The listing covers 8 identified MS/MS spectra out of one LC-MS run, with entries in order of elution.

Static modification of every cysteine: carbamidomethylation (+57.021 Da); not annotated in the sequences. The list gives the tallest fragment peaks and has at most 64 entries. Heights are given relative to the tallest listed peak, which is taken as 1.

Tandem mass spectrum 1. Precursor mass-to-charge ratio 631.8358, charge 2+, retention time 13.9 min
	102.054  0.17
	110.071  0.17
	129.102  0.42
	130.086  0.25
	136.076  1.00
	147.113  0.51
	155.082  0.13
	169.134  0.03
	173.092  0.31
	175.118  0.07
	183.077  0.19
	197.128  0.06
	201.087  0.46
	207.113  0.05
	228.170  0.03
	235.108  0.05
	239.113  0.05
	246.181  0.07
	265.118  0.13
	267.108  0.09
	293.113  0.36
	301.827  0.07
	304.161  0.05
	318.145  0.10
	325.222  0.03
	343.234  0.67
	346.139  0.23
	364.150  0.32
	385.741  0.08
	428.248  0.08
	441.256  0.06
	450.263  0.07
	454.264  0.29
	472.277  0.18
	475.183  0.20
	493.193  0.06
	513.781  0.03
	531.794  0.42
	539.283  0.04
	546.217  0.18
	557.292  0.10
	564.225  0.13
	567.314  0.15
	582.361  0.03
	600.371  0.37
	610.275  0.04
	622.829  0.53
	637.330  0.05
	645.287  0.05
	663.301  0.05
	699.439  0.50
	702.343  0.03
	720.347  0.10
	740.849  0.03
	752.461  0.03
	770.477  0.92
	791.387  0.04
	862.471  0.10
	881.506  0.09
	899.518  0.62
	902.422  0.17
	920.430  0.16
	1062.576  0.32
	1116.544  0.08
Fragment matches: 147.113: y1 | 246.181: y2 | 343.234: y3 | 472.277: y4 | 600.371: y5 | 699.439: y6 | 770.477: y7 | 385.741: y7++ | 899.518: y8 | 450.263: y8++ | 1062.576: y9 | 531.794: y9++ | 567.314: y10++ | 201.087: b2 | 364.150: b3 | 493.193: b4 | 564.225: b5 | 663.301: b6 | 791.387: b7 | 920.430: b8 | 129.102: y1-H2O | 130.086: y1-NH3 | 228.170: y2-H2O | 325.222: y3-H2O | 454.264: y4-H2O | 582.361: y5-H2O | 752.461: y7-H2O | 881.506: y8-H2O | 441.256: y8-H2O++ | 183.077: b2-H2O | 346.139: b3-H2O | 475.183: b4-H2O | 546.217: b5-H2O | 645.287: b6-H2O | 902.422: b8-H2O | 102.054: a1 | 173.092: a2 | 622.829: precursor-H2O++ | 169.134: int(PV-CO) | 197.128: int(PV) | 207.113: int(AY-CO) | 235.108: int(AY) | 265.118: int(YE-CO) | 293.113: int(YE) | 428.248: int(EAVK) | 136.076: Imm-Y
Peptide call: EAYEAVKEPVK
Assignment confidence: almost certain, 99%
Elemental formula: C57H91N13O19 | Precursor error: +1.3 ppm | Matched intensity: 89% | Backbone bonds with an ion: 10 of 10 | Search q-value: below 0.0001 | Protein match: Flavin-nucleotide-binding protein (SMACR_03861, A0A8S8ZK57) | Species: Sordaria macrospora

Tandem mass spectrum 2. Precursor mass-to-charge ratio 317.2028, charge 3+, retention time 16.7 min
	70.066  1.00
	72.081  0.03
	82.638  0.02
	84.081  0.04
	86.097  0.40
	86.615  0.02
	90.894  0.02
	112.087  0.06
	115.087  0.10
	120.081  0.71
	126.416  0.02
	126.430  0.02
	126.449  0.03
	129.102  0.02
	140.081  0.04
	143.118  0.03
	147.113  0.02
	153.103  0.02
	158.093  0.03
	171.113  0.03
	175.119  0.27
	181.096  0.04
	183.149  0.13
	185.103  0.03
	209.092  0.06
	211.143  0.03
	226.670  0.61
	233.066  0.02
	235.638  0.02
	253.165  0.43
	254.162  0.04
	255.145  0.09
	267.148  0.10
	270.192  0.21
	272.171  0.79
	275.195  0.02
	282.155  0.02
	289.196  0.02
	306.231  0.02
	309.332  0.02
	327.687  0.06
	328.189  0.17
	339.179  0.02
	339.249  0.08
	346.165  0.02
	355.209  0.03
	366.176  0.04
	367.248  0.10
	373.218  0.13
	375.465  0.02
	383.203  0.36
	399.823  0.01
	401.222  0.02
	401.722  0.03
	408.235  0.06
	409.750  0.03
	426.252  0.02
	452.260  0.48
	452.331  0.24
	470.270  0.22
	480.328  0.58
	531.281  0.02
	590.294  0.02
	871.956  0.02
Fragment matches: 175.119: y1 | 272.171: y2 | 373.218: y3 | 470.270: y4 | 235.638: y4++ | 270.192: b2 | 367.248: b3 | 480.328: b4 | 289.196: b5++ | 158.093: y1-NH3 | 254.162: y2-H2O | 255.145: y2-NH3 | 355.209: y3-H2O | 452.260: y4-H2O | 409.750: y7-H2O++ | 253.165: b2-NH3 | 339.249: a3 | 452.331: a4 | 183.149: int(PL-CO) | 211.143: int(PL) | 70.066: Imm-P | 86.097: Imm-L/I | 112.087: Imm-R-NH3
Peptide call: LRPLPTPR
Assignment confidence: almost certain, 99%
Elemental formula: C43H76N14O10 | Precursor error: -0.3 ppm | Matched intensity: 64% | Backbone bonds with an ion: 6 of 7 | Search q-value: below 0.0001 | Protein match: Nucleoprotein TPR/MLP1 domain-containing protein (SMACR_00642, A0A8S8ZY40) | Species: Sordaria macrospora

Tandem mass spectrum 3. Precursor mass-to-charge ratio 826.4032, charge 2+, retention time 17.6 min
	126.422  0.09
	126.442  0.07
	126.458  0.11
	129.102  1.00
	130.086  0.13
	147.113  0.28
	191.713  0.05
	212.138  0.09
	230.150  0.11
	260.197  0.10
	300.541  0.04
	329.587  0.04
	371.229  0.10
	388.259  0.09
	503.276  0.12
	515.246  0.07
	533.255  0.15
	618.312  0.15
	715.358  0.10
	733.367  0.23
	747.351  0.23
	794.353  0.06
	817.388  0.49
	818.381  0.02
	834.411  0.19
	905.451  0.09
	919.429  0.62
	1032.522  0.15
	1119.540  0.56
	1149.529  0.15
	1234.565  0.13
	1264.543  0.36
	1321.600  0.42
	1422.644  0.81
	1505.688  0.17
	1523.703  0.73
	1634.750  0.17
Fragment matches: 147.113: y1 | 260.197: y2 | 388.259: y3 | 503.276: y4 | 618.312: y5 | 747.351: y6 | 818.381: y7 | 919.429: y8 | 1032.522: y9 | 1119.540: y10 | 1234.565: y11 | 1321.600: y12 | 1422.644: y13 | 1523.703: y14 | 230.150: b2 | 533.255: b5 | 733.367: b7 | 834.411: b8 | 905.451: b9 | 1149.529: b11 | 1264.543: b12 | 1505.688: b14 | 129.102: y1-H2O | 130.086: y1-NH3 | 371.229: y3-NH3 | 212.138: b2-H2O | 515.246: b5-H2O | 715.358: b7-H2O | 817.388: precursor-H2O++
Peptide call: KTTSDSLTAEDDQLK
Assignment confidence: almost certain, 99%
Elemental formula: C67H114N18O30 | Precursor error: -1.8 ppm | Matched intensity: 93% | Backbone bonds with an ion: 14 of 14 | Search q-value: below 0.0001 | Protein match: Dynein light intermediate chain (SMACR_06004, A0A8S8ZEQ0) | Species: Sordaria macrospora

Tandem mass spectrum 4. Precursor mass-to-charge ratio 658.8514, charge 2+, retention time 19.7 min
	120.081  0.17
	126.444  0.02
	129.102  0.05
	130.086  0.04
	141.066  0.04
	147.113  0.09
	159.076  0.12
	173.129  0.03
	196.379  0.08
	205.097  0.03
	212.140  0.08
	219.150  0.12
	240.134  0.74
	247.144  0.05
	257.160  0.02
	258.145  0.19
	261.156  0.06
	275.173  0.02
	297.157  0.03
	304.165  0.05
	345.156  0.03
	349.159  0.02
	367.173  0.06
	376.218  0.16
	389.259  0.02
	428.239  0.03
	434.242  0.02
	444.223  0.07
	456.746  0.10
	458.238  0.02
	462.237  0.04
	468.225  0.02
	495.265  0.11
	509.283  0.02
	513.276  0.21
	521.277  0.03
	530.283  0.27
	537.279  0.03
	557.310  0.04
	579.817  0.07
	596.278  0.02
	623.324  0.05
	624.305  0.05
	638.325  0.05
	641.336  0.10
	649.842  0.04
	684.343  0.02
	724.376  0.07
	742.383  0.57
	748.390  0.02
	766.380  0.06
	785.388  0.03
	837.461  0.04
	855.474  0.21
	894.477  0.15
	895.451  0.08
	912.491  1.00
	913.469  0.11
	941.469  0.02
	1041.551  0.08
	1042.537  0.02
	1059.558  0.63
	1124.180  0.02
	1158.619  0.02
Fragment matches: 147.113: y1 | 275.173: y2 | 376.218: y3 | 513.276: y4 | 641.336: y5 | 742.383: y6 | 855.474: y7 | 428.239: y7++ | 912.491: y8 | 456.746: y8++ | 1059.558: y9 | 530.283: y9++ | 1158.619: y10 | 579.817: y10++ | 159.076: b2 | 258.145: b3 | 462.237: b5 | 1042.537: b10 | 129.102: y1-H2O | 130.086: y1-NH3 | 257.160: y2-H2O | 495.265: y4-H2O | 623.324: y5-H2O | 624.305: y5-NH3 | 724.376: y6-H2O | 837.461: y7-H2O | 894.477: y8-H2O | 895.451: y8-NH3 | 1041.551: y9-H2O | 521.277: y9-H2O++ | 141.066: b2-H2O | 240.134: b3-H2O | 444.223: b5-H2O | 557.310: b6-H2O | 434.242: a5 | 649.842: precursor-H2O++ | 205.097: int(FG) | 219.150: int(VF-CO) | 247.144: int(VF) | 304.165: int(VFG) | 367.173: int(TQH) | 120.081: Imm-F
Peptide call: GTVFGITQHTQK
Assignment confidence: almost certain, 99%
Elemental formula: C58H93N17O18 | Precursor error: -0.2 ppm | Matched intensity: 88% | Backbone bonds with an ion: 10 of 11 | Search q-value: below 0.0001 | Protein match: glycerol kinase (SMACR_07929, A0A8S8ZG66) | Species: Sordaria macrospora

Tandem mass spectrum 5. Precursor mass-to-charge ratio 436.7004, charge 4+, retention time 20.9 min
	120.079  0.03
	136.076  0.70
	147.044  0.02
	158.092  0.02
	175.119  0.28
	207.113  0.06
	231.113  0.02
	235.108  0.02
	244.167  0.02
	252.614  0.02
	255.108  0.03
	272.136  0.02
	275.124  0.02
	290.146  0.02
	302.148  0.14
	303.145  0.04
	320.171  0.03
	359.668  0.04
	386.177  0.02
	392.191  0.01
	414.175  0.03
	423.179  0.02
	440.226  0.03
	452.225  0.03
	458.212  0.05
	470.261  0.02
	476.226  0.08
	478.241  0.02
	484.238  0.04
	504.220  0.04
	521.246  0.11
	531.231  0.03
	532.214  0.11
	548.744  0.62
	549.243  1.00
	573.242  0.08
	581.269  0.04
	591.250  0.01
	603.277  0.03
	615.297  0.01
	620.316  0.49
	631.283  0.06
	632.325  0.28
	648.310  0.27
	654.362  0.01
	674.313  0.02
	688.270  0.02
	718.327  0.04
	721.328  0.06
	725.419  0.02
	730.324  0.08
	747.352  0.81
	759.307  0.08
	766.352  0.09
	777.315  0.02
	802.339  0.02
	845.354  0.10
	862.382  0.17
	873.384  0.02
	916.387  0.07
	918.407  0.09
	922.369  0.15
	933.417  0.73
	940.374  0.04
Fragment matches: 175.119: y1 | 290.146: y2 | 476.226: y3 | 632.325: y4 | 747.352: y5 | 862.382: y6 | 933.417: y7 | 548.744: y8++ | 320.171: b2 | 549.243: b4 | 275.124: b4++ | 648.310: b5 | 158.092: y1-NH3 | 272.136: y2-H2O | 458.212: y3-H2O | 615.297: y4-NH3 | 730.324: y5-NH3 | 845.354: y6-NH3 | 423.179: y6-NH3++ | 916.387: y7-NH3 | 303.145: b2-NH3 | 531.231: b4-H2O | 532.214: b4-NH3 | 631.283: b5-NH3 | 521.246: a4 | 620.316: a5 | 207.113: int(YA-CO) | 235.108: int(YA) | 386.177: int(RDN) | 573.242: int(DDRW) | 136.076: Imm-Y
Peptide call: YRDNVYADDRWDR
Assignment confidence: almost certain, 99%
Elemental formula: C75H106N24O25 | Precursor error: -2.1 ppm | Matched intensity: 83% | Backbone bonds with an ion: 10 of 12 | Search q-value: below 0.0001 | Protein match: Phenol 2-monooxygenase (SMACR_06784, A0A8S8ZNQ0) | Species: Sordaria macrospora
Probably co-isolated: EFLAEHEYNR/3 at m/z 436.54, with 452.225: y3 | 581.269: y4 | 718.327: y5 | 918.407: y7

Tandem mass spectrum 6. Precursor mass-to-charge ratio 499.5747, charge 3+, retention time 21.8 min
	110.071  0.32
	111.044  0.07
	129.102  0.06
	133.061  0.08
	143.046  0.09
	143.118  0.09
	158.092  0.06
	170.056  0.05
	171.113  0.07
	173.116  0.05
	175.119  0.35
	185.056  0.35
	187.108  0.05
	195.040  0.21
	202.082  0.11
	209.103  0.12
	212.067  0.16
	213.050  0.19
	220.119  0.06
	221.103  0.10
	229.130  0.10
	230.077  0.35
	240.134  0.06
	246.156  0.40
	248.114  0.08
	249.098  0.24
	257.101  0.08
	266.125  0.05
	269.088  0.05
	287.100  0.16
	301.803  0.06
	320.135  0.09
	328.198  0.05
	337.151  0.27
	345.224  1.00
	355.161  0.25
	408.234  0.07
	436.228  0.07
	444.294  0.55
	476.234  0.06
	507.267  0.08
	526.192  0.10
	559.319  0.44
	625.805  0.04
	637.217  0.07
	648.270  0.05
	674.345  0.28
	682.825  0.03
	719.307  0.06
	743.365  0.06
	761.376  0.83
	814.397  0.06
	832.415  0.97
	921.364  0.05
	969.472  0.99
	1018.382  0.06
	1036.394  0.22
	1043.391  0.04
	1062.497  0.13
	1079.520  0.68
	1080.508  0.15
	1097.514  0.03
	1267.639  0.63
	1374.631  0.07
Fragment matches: 175.119: y1 | 246.156: y2 | 345.224: y3 | 173.116: y3++ | 444.294: y4 | 559.319: y5 | 674.345: y6 | 761.376: y7 | 832.415: y8 | 969.472: y9 | 1267.639: y12 | 230.077: b2 | 287.100: b3 | 158.092: y1-NH3 | 229.130: y2-NH3 | 328.198: y3-NH3 | 743.365: y7-H2O | 814.397: y8-H2O | 476.234: y9-H2O++ | 1079.520: y10-H2O | 1080.508: y10-NH3 | 625.805: y12-NH3++ | 682.825: y13-NH3++ | 212.067: b2-H2O | 213.050: b2-NH3 | 269.088: b3-H2O | 648.270: b6-NH3 | 719.307: b7-NH3 | 921.364: b9-NH3 | 1036.394: b10-NH3 | 202.082: a2 | 143.118: int(GL-CO) | 171.113: int(GL) | 209.103: int(HA) | 266.125: int(QH) | 436.228: int(GLQH) | 110.071: Imm-H
Peptide call: DNGLQHASDDVVAR
Assignment confidence: almost certain, 99%
Elemental formula: C60H97N21O24 | Precursor error: +0.5 ppm | Matched intensity: 77% | Backbone bonds with an ion: 11 of 13 | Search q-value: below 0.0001 | Protein match: Uncharacterized protein (SMACR_05055, A0A8S8ZWZ1) | Species: Sordaria macrospora

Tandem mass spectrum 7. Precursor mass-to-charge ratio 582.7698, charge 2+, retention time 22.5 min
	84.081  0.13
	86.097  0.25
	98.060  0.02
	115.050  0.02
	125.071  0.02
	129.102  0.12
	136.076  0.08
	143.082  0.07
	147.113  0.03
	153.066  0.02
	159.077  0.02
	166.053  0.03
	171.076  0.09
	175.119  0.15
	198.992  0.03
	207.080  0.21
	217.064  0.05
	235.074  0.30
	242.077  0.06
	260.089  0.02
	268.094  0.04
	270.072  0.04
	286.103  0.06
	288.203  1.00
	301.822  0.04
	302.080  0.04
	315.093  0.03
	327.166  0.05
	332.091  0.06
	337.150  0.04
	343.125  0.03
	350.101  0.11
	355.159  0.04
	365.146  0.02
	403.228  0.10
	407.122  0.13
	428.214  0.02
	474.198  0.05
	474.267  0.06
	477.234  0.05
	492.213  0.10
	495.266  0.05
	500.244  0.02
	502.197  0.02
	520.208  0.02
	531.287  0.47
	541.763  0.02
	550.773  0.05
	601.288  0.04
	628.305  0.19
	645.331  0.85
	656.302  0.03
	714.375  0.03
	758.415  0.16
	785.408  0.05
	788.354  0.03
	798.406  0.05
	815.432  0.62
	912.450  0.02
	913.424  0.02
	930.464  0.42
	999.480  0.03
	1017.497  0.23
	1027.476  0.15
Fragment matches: 175.119: y1 | 288.203: y2 | 403.228: y3 | 474.267: y4 | 531.287: y5 | 645.331: y6 | 758.415: y7 | 815.432: y8 | 930.464: y9 | 1017.497: y10 | 235.074: b2 | 350.101: b3 | 407.122: b4 | 520.208: b5 | 628.305: y6-NH3 | 798.406: y8-NH3 | 912.450: y9-H2O | 999.480: y10-H2O | 500.244: y10-H2O++ | 171.076: b2-CH4SO | 217.064: b2-H2O | 286.103: b3-CH4SO | 332.091: b3-H2O | 343.125: b4-CH4SO | 502.197: b5-H2O | 207.080: a2 | 492.213: a5 | 550.773: precursor-CH4SO++ | 242.077: int(SDG-H2O) | 260.089: int(SDG) | 86.097: Imm-L/I
Peptide call: M[Oxidation]SDGLNGADLR
Assignment confidence: almost certain, 99%
Elemental formula: C45H77N15O19S | Precursor error: +0.8 ppm | Matched intensity: 80% | Backbone bonds with an ion: 10 of 10 | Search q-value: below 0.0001 | Protein match: AAA+ ATPase domain-containing protein (SMACR_00315, A0A8S9A1C7) | Species: Sordaria macrospora

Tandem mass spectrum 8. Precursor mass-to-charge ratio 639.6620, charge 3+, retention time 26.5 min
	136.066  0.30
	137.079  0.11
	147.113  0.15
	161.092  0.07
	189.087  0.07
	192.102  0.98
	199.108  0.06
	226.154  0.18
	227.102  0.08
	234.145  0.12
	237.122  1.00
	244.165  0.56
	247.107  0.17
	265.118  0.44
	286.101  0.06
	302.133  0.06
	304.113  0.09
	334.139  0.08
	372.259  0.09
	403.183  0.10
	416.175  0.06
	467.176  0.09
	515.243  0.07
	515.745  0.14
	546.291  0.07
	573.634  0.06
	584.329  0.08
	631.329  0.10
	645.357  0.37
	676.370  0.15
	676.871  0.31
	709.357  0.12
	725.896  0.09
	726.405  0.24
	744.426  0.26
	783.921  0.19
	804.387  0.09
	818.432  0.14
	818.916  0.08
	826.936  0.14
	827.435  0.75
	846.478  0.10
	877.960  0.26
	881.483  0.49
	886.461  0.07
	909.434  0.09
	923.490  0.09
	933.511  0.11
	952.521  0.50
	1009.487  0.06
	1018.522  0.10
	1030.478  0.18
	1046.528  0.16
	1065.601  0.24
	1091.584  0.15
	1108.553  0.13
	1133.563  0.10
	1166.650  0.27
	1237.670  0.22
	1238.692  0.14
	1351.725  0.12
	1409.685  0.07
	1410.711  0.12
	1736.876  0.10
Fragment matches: 147.113: y1 | 244.165: y2 | 372.259: y3 | 645.357: y6 | 744.426: y7 | 881.483: y8 | 952.521: y9 | 1065.601: y10 | 1166.650: y11 | 1351.725: y13 | 676.370: y13++ | 725.896: y14++ | 826.936: y16++ | 265.118: b2 | 467.176: b4 | 226.154: y2-H2O | 726.405: y7-H2O | 1736.876: y17-NH3 | 247.107: b2-H2O | 334.139: b3-H2O | 237.122: a2 | 161.092: int(TS-CO) | 189.087: int(TS) | 286.101: int(TSD-H2O) | 302.133: int(SDV) | 304.113: int(TSD) | 403.183: int(TSDV) | 416.175: int(SDVN)
Peptide call: YTSDVNATLAHVGSEKPK
Assignment confidence: almost certain, 99%
Elemental formula: C83H133N23O29 | Precursor error: +0.1 ppm | Matched intensity: 51% | Backbone bonds with an ion: 12 of 17 | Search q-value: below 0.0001 | Protein match: Xaa-Pro aminopeptidase (SMACR_04549, A0A8S8ZHE1) | Species: Sordaria macrospora

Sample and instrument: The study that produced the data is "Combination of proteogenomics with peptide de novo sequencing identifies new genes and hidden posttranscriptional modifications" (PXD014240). The sample material stems from Sordaria macrospora. Sample details: strain: R19027 (wild type); genotype: wild type; genome: PRJNA391581; material: mycelium; time: 7 days; medium: BMM liquid medium; method: trypsin digestion, pH 8. The proteins underwent trypsin digestion.